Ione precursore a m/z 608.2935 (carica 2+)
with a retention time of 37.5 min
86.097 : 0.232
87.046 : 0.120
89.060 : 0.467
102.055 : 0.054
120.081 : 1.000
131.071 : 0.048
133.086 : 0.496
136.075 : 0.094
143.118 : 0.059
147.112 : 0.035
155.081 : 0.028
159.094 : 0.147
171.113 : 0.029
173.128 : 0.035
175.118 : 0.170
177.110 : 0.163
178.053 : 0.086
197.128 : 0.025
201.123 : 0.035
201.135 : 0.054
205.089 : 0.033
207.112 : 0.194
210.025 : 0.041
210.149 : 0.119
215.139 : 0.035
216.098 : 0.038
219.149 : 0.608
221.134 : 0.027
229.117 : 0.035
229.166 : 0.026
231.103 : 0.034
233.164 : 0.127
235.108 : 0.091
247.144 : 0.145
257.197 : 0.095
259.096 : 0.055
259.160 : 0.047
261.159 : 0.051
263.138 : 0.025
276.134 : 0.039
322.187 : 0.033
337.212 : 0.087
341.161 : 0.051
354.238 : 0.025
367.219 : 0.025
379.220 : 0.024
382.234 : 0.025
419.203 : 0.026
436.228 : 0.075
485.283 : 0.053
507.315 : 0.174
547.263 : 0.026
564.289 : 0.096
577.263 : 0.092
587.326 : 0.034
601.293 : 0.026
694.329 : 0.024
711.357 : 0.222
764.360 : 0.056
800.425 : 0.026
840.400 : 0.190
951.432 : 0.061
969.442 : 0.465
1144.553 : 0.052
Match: FVEEFQNFR
Confidence in the match: 99%
Modified residues: none | Elemental formula: C57H78N14O16 | Calculated mass: 1214.5720 Da | Precursor mass error: +0.3 ppm | Bonds covered: 7 of 8 | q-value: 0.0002 | Protein: ABC transporter domain-containing protein (LOC112293872, A0A2K1J8K2) | Location: 500-508 | Precursor neutral mass: 1214.572 Da | Residues the ladder does not order: F1-V2
What each peak is:
- immonium E, 102.055
- immonium F, 120.081
- y(1), 175.118
- int(VE-CO), 201.123
- a(2), 219.149
- int(VE), 229.117
- b(2), 247.144
- int(FQ), 276.134
- y(2), 322.187
- y(3)-NH3, 419.203
- y(3), 436.228
- y(4)-NH3, 547.263
- y(4), 564.289
- y(5)-NH3, 694.329
- y(5), 711.357
- y(6), 840.400
- y(7)-H2O, 951.432
- y(7), 969.442

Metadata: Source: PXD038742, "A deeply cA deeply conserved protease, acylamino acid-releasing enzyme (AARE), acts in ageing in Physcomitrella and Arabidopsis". Sample details: organism: Physcomitrella patens. Peptides were produced with trypsin as the protease. Spectra from Q Exactive.